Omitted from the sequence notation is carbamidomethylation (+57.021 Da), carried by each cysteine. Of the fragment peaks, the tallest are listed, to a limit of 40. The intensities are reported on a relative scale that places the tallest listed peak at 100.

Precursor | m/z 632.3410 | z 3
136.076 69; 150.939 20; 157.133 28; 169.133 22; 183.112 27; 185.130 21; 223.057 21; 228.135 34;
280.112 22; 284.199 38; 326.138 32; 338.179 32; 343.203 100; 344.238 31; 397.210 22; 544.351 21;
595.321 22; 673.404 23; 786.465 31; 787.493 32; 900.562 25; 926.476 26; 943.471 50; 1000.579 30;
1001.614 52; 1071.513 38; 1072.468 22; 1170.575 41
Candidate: LNDVALVVQNAYKEYR
Probability correct: 0.90
Also possible: nothing close
Error: +3.3 ppm
Cleavages seen: 6 of 15
Protein match: Pneumococcal surface protein A (pspA, A0A0H2UMZ8)
Precursor neutral mass: 1894.001 Da
Order taken from the database: L1-N2, D3-V7, N10-Y12, K13-E14, Y15-R16
Peak assignments: immonium Y 136.076, y(7) 943.471, y(9) 1170.575, y(8) 1071.513, b(2) 228.135, b(3)-NH3 326.138, y(2) 338.179, y(4) 595.321

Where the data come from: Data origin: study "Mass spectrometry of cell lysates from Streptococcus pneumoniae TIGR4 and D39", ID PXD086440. The study covers Streptococcus pneumoniae TIGR4 and Streptococcus pneumoniae D39. Recorded for this sample: strain: TIGR4; genotype: wild type; material: cell lysate; extract: size-exclusion fractions 4-5, >10 kDa, SDS-PAGE band. The sample was digested using trypsin. Instrument for these spectra: Q Exactive HF.